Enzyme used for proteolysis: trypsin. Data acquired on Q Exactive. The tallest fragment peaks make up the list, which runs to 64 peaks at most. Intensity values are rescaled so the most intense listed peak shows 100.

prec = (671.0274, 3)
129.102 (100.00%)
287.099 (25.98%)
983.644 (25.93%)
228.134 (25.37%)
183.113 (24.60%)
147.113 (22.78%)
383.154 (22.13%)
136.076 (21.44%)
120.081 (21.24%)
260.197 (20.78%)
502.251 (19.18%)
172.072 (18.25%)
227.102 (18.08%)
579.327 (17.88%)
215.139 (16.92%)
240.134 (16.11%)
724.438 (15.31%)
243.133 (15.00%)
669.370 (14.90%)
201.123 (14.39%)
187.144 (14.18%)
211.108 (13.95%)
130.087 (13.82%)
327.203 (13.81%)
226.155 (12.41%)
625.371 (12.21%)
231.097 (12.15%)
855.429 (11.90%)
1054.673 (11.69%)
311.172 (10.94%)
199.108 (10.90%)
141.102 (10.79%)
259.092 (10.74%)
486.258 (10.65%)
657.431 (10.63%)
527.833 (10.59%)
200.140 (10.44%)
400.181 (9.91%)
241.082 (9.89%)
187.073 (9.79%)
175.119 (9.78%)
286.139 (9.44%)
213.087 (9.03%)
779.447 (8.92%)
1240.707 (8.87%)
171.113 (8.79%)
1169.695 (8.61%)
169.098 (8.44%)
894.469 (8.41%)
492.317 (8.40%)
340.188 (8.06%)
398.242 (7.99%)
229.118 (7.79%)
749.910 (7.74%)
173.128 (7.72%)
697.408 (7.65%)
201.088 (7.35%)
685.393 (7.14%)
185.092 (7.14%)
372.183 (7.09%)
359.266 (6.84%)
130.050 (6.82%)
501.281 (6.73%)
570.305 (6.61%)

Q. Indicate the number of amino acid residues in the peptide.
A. It contains 19 residues.

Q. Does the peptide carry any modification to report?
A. No, none to report.

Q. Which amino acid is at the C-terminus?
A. K (lysine).

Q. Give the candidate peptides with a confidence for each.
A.
1. INGDIEEADAPTKAVQVLK, probability 0.99

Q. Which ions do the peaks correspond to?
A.
y1-H2O+	129.10
y1-NH3+	130.09
y1+	147.11
a2+	200.14
b2-NH3+	211.11
b2+	228.13
y2+	260.20
int GDI	286.14
int NGD	287.10
int PTK	327.20
y3+	359.27
b4-NH3+	383.15
int APTK	398.24
b4+	400.18
y9++	492.32
y10++	527.83
int PTKAVQ	625.37
y6+	657.43
y13++	685.39
y14++	749.91
y10+	1054.67
y11+	1169.70
y12+	1240.71

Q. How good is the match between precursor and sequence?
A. Referenced to the computed m/z of 671.0284, the error is -1.5 ppm.

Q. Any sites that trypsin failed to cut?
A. 1, after K13.

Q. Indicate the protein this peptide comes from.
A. Elongation factor 3 (CC77DRAFT_1023106, A0A177DEN4, Alternaria alternata), residues 50 to 68; the same sequence is also encoded elsewhere (other genes: 1).